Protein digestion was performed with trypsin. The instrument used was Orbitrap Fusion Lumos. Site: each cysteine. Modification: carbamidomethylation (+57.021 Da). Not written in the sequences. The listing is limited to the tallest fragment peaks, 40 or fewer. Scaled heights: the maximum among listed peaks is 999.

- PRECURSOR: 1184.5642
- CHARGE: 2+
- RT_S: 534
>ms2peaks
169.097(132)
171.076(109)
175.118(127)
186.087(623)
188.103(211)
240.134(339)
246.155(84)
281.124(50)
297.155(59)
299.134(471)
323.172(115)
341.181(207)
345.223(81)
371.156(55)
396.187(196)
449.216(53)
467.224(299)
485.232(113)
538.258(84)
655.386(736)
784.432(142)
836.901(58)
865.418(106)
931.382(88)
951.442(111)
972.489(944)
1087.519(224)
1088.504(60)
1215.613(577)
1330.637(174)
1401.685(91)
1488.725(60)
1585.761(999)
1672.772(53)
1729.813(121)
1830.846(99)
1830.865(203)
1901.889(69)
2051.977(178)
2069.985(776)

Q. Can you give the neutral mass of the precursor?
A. The value is 2367.114 Da, the product of (m/z − 1.00728) and 2.

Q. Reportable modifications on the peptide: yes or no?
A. Affirmative: acetylation on the N-terminus.

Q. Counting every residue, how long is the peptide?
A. Its length is 24 residues.

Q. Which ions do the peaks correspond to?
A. 169.097: internal-PA, 171.076: b2, 175.118: y1, 186.087: internal-GQ, 240.134: internal-PAA, 246.155: y2, 281.124: b3-18, 297.155: internal-QPA, 299.134: b3, 341.181: internal-PAAT, 345.223: y3, 371.156: internal-PSAD, 396.187: b4, 449.216: b5-18, 467.224: b5, 485.232: internal-PAATGS, 538.258: b6, 655.386: y6, 784.432: y7, 836.901: y16^2, 865.418: y17^2, 951.442: y19^2, 972.489: y9, 1087.519: y10, 1088.504: b23-18^2, 1215.613: y11, 1330.637: y12, 1401.685: y13, 1585.761: y15, 1729.813: y17, 1830.865: y18, 1901.889: y19, 2051.977: y21-18, 2069.985: y21

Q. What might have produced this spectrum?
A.
- (ac)-AGQPAATGSPSADKDGMEPNVVAR - 0.99

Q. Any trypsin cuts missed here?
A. Yes: after K14 (1 in all).

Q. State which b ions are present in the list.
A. b2, b3, b4, b5 and b6.

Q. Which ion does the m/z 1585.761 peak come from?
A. m/z 1585.761 is due to y15, that is, the last 15 residues (PSADKDGMEPNVVAR), charge 1+.

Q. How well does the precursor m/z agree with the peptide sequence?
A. Calculated m/z: 1184.5635; error: +0.6 ppm.